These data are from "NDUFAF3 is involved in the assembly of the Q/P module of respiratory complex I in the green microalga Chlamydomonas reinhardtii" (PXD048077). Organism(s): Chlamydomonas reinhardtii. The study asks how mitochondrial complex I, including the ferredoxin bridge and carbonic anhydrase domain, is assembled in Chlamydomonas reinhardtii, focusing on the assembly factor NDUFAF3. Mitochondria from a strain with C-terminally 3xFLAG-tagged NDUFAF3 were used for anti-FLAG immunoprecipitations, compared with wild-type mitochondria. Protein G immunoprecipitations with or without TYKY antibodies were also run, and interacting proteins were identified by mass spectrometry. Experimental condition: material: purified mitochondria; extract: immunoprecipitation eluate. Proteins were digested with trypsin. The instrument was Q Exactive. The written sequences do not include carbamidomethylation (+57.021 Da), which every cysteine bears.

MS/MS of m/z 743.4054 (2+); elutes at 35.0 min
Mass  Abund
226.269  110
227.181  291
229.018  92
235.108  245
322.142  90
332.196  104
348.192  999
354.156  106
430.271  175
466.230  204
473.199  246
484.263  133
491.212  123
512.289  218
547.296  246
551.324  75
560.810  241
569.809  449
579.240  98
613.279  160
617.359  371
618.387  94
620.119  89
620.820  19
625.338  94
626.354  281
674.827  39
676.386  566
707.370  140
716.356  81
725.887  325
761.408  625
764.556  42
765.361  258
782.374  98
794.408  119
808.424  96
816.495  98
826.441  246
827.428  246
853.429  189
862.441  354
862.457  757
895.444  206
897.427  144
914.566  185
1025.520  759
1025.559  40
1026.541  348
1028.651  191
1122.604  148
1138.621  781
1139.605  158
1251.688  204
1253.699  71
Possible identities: {"SFLLYTSGSTGKPK": 0.90}
Modified residues: none
Calculated mass: 1484.7875 Da
Mass error: +5.9 ppm
Species: Chlamydomonas reinhardtii
Observed mass: 1484.796 Da
Order not fixed by the main ion series: S1-F2, S7-G8, S9-K14
Fragment ions: b2 at 235.108, b3 at 348.192, y11-18^2+ at 560.810, y11^2+ at 569.809, y6 at 617.359, y12^2+ at 626.354, b6-18 at 707.370, y8 at 761.408, b7-18 at 794.408, y9 at 862.457, y10 at 1025.520, y11 at 1138.621, y12 at 1251.688